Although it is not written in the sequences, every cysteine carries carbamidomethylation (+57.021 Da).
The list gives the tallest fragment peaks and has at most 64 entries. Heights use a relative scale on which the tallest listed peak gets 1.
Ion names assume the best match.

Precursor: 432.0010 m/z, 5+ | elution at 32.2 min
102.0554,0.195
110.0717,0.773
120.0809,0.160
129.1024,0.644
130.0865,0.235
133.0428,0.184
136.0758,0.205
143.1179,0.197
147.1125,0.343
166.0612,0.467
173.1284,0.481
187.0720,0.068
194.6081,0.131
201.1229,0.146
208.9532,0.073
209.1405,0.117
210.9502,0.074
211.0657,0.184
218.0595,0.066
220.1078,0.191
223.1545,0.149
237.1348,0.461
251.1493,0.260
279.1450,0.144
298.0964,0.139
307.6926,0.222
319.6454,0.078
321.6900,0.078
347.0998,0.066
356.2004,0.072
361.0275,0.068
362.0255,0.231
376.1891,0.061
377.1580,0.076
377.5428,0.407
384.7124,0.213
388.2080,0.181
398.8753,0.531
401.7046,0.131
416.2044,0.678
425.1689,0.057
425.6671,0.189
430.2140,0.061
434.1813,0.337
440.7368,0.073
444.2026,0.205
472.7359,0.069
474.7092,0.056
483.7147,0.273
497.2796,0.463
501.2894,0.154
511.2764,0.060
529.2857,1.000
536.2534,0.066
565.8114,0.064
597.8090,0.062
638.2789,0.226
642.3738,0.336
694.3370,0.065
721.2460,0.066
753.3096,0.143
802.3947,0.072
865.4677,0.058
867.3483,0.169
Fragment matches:
102.0554	Imm-E
110.0717	Imm-H
129.1024	y1-H2O
130.0865	y1-NH3
133.0428	Imm-C(cam)
147.1125	y1
166.0612	b1
173.1284	internal TV-CO
187.0720	internal GE
201.1229	internal TV
218.0595	internal CG
251.1493	a2
279.1450	b2
298.0964	internal HC
319.6454	y5++
321.6900	b5++
347.0998	internal CGE
377.1580	y6++
388.2080	a3
401.7046	b6++
416.2044	b3
425.6671	y7-NH3++
430.2140	b7++
434.1813	y7++
444.2026	y3
474.7092	y8-H2O++
483.7147	y8++
501.2894	a4
511.2764	b4-H2O
529.2857	b4
536.2534	b9-H2O++
638.2789	y5
642.3738	b5
753.3096	y6
802.3947	b6
867.3483	y7
Peptide call: (fo)-HIHLICGETTVNDGHCHK
Probability: 90%
Other candidates: none
Monoisotopic mass: 2154.9687 Da
Share of listed intensity explained: 65%
Protein match: YmaF family (CD630_36200, Q181M3)
Protein positions: 93-110
Residues whose order the peaks leave open: E8-T10, G14-H15, C16-H17

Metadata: Sample organism: Clostridioides difficile 630. Sample details: strain: 630; material: spores; extract: total spore proteins, urea 8 M. Proteolytic enzyme: trypsin. Acquisition: HCD on Q Exactive HF.